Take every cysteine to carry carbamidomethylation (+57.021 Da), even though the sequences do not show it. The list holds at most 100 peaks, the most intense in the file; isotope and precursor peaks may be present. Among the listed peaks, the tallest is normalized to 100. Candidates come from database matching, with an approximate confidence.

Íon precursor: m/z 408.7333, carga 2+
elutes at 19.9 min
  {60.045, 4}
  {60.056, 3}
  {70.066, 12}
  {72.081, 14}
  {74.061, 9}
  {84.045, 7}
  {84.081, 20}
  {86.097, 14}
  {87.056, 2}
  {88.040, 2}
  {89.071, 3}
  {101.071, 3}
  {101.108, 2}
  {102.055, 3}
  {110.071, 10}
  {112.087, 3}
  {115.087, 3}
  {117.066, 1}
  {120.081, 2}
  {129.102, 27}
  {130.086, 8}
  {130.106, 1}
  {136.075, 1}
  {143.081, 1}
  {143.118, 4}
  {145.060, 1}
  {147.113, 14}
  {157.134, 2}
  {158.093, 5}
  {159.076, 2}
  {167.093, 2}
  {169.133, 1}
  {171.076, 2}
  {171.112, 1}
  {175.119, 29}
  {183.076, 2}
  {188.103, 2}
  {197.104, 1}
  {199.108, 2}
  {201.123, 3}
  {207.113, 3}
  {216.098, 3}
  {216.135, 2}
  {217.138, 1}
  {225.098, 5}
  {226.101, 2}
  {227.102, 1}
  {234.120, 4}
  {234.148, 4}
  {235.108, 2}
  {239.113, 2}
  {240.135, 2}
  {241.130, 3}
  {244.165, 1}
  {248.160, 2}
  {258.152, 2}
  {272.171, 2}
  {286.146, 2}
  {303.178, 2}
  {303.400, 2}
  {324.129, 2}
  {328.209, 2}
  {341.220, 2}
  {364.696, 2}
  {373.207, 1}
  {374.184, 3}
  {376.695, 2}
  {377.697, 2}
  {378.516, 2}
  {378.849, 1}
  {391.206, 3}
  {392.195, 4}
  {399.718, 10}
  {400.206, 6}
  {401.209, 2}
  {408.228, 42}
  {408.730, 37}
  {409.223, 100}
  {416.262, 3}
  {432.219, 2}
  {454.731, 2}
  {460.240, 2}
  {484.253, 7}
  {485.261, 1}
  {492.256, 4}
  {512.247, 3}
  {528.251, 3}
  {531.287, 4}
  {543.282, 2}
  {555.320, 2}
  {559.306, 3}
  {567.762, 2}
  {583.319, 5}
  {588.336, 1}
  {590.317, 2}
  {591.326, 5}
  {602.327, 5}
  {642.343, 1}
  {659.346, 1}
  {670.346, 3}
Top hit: TRPEVSK
Reliability: likely, 70%
Observed mass: 815.452 Da
Peaks accounted for: imm. S (60.045), imm. P (70.066), imm. V (72.081), a(1) (74.061), imm. E-H2O (84.045), imm. K-NH3 (84.081), imm. K (101.108), imm. E (102.055), imm. R-NH3 (112.087), y(1)-H2O (129.102), y(1)-NH3 (130.086), y(1)-H2O isotope (130.106), y(1) (147.113), y(2)-H2O (216.135), b(4)-NH3++ (234.120), y(2) (234.148), b(2)-NH3 (241.130), b(2) (258.152), prec++ (408.730), b(4) (484.253), b(4) isotope (485.261), a(5) (555.320), y(5) (559.306), b(5) (583.319), b(6) (670.346)

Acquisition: The sample was sourced from Homo sapiens. Experimental condition: material: cells; extract: anti-Flag immunoprecipitation. The protease used was trypsin. Fragmentation was carried out by HCD, with Q Exactive HF as the instrument.